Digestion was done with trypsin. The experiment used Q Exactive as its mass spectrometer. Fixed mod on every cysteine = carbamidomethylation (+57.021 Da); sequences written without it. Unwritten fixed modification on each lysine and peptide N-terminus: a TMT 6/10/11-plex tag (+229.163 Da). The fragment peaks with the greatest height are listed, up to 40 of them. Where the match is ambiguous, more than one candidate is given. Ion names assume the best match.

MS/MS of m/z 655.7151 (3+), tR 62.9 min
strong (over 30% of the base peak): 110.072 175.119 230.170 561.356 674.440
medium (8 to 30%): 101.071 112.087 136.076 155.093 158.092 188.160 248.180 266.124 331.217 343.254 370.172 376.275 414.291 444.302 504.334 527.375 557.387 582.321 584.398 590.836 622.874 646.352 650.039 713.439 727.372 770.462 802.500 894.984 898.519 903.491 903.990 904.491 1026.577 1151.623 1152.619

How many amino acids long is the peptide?
Residues: 15.

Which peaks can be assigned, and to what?
| m/z | ion |
|---|---|
| 376.275 | y1 +K |
| 504.334 | y3 +GA |
| 561.356 | y4 +G |
| 674.440 | y5 +L |
| 802.500 | y6 +Q |
| 343.254 | b1 +L |
| 414.291 | b2 +A |
| 527.375 | b3 +I |
| 584.398 | b4 +G |
| 713.439 | b5 +E |
| 770.462 | b6 +G |
| 898.519 | b7 +Q |
| 1026.577 | b8 +Q |
| 582.321 | b9²⁺ +H |
| 646.352 | b10²⁺ +Q |
| 650.039 | p-NH3³⁺ |
| 266.124 | internal QH |
| 101.071 | Q immonium |
| 110.072 | H immonium |
| 230.170 | whole tag |

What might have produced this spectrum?
LAIGEGQQHQLGGAK
Confidence: 0.99

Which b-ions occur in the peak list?
b1, b2, b3, b4, b5, b6, b7, b8, b9 and b10.

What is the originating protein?
Fibrinogen gamma-B chain (FGG, P12799), residues 417 to 431.

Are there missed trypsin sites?
Zero missed sites.